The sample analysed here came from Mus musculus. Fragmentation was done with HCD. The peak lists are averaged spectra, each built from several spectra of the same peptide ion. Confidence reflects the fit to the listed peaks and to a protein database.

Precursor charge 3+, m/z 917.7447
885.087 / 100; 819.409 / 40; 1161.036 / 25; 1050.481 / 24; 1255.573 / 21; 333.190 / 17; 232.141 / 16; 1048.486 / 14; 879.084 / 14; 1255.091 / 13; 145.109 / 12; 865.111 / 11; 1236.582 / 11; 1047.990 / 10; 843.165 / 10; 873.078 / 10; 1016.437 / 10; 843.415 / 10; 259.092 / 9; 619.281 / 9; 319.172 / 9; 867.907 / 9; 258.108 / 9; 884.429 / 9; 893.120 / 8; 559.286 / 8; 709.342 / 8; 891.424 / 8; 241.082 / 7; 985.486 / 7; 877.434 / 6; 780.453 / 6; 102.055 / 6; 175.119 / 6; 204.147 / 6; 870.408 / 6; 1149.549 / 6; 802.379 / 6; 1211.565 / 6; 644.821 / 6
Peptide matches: {"(+144.10)-STPES(+79.97)GESDK(+144.10)ESVGSSSLGNEGSR": "60%", "(+144.10)-STPESGES(+79.97)DK(+144.10)ESVGSSSLGNEGSR": "35%"}
Protein: OTU domain-containing protein 7B (Otud7b, B2RUR8); Protein's organism: Mus musculus
Marked peaks, assuming the first: 102.055 -> imm E, 145.109 -> cleaved tag, 175.119 -> y_1, 204.147 -> a_1, 232.141 -> b_1, 319.172 -> y_3, 333.190 -> b_2, 559.286 -> b_4, 619.281 -> y_6, 644.821 -> b_10-H3PO4^2, 709.342 -> b_11-H3PO4^2, 885.087 -> precursor-H3PO4^3, 1016.437 -> b_9-H3PO4, 1047.990 -> y_20-H3PO4^2, 1048.486 -> y_20-H3PO4^2 iso1, 1050.481 -> y_11, 1149.549 -> y_12, 1161.036 -> y_22-H3PO4^2, 1211.565 -> y_23-H3PO4^2, 1236.582 -> y_13